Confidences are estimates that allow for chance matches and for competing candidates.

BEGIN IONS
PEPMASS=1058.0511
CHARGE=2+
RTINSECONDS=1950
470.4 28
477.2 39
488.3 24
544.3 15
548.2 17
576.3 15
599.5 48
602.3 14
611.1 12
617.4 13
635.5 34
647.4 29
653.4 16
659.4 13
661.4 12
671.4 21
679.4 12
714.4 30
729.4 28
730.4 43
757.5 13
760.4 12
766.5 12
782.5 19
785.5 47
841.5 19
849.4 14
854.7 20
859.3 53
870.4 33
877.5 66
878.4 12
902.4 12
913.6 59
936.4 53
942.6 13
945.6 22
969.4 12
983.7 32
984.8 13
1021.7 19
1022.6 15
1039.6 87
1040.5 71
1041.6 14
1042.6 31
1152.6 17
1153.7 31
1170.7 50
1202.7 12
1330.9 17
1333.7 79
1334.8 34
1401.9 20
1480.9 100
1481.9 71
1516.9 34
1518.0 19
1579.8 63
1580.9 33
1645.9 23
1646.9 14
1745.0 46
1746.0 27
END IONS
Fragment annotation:
470.4 y4
599.5 y5
617.4 b5-H2O
635.5 b5
714.4 y6
782.5 b6
785.5 y7
854.7 y14^2+
913.6 y8
936.4 y15^2+
945.6 b7
1042.6 y9
1152.6 y10-H2O
1170.7 y10
1202.7 b9
1330.9 b10
1333.7 y11
1334.8 y11 isotope
1401.9 b11
1480.9 y12
1481.9 y12 isotope
1516.9 b12
1518.0 b12 isotope
1579.8 y13
1580.9 y13 isotope
1645.9 b13
1646.9 b13 isotope
1745.0 b14
1746.0 b14 isotope
Top candidate: MIYKVFYQEKADEVPVR
Conf.: secure, 99%
PTMs: none; Formula: C98H151N23O27S; Precursor mass error: +0.3 ppm; Intensity explained: 55%; Species: Bacillus subtilis; Observed mass: 2114.088 Da

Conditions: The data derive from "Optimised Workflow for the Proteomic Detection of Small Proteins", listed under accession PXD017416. Species: Bacillus subtilis subsp. subtilis str. 168. Conditions of this sample: strain: 168 trp+; material: cells (intracellular proteins); extract: Arg-C digest; method: LTQ Orbitrap Elite, CID. The peptide ions were fragmented by CID. Expect fragment mass errors of up to 0.5 m/z.